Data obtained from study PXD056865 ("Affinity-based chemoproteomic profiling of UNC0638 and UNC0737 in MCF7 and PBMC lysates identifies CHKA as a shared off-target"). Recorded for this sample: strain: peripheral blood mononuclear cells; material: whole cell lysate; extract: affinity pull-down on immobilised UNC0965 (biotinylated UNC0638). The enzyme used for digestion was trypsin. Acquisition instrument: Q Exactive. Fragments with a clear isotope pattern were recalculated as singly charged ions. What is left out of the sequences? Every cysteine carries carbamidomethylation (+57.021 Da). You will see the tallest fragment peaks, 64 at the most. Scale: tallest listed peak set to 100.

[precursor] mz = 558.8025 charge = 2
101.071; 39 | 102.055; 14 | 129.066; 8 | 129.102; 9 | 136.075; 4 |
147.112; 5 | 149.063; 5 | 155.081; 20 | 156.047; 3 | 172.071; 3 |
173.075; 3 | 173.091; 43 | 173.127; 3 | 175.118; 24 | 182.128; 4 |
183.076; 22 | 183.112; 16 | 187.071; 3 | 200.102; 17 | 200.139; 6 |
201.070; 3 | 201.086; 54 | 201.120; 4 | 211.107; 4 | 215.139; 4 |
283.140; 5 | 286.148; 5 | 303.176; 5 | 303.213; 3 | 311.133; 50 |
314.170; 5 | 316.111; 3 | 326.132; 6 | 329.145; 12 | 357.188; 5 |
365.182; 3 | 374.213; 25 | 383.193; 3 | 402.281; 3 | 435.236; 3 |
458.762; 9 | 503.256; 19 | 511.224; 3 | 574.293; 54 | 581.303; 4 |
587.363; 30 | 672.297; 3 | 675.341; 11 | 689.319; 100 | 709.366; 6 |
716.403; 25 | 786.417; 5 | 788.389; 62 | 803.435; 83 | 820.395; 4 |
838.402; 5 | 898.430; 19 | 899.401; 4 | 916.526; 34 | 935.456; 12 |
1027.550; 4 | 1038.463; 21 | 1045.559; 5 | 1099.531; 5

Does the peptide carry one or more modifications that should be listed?
None to report.

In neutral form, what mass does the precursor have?
1115.590 Da, which is the difference m/z − 1.00728 multiplied by 2.

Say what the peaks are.
Q immonium (101.071), a1+ (102.055), a2+ (173.091), y1+ (175.118), b2-H2O+ (183.076), b2+ (201.086), y2-NH3+ (286.148), y2+ (303.176), b3+ (314.170), b4-H2O+ (383.193), y8++ (458.762), y6+ (716.403), y7+ (803.435), y8+ (916.526)

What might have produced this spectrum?
* EALSTAQLQR, probability 0.95

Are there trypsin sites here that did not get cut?
No.

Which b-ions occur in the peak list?
b2 and b3.